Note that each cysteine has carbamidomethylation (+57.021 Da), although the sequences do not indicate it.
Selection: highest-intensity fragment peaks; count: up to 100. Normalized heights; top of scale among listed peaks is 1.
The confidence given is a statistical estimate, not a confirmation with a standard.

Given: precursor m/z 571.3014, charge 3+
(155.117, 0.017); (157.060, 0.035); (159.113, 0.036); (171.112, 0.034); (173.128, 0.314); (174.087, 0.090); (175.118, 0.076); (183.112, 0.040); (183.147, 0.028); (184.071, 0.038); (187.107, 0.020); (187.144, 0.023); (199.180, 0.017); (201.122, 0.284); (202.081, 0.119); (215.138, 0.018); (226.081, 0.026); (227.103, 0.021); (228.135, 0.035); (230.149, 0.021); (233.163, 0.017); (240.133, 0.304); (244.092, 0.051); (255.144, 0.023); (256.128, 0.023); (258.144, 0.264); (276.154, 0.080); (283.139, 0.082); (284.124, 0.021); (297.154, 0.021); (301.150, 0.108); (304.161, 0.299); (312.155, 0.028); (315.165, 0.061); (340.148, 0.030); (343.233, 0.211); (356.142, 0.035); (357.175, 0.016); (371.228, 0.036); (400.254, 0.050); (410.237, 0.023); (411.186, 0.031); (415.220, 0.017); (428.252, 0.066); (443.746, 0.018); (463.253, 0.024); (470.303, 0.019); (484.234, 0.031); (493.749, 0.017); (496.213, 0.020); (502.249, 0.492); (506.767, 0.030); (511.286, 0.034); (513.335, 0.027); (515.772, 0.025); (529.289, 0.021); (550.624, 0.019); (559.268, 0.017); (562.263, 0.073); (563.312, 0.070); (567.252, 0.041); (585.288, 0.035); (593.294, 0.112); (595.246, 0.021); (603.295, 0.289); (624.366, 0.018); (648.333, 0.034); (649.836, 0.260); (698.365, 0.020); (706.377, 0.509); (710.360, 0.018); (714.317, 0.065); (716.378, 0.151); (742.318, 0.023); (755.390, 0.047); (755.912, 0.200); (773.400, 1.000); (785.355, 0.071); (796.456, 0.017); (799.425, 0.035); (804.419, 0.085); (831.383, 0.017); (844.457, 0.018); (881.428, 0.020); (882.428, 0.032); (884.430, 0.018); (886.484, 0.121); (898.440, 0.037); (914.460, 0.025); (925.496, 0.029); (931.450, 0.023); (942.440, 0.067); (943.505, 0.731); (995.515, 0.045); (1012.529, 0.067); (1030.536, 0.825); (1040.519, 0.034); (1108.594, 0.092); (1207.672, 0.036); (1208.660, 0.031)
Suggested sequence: NSVLLSRPEISPDER
Match confidence: very strong
Formula: C72H122N22O26 | Theoretical neutral mass: 1710.8901 Da | Error: -4.5 ppm | Bonds covered: 7 of 14 | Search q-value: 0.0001 | Measured neutral mass: 1710.882 Da | Residues whose order the peaks leave open: S6-D13
Annotated peaks: 174.087: a(2) | 175.118: y(1) | 184.071: b(2)-H2O | 202.081: b(2) | 283.139: b(3)-H2O | 284.124: b(3)-NH3 | 301.150: b(3) | 304.161: y(2) | 470.303: internal-LLSR | 593.294: y(10)++ | 649.836: y(11)++ | 706.377: y(12)++ | 755.912: y(13)++ | 799.425: y(14)++

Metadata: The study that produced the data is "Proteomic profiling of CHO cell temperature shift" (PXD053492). The sample is from Cricetulus griseus. Protease for the digest: trypsin. Fragment spectra were generated by HCD and measured on Orbitrap Eclipse.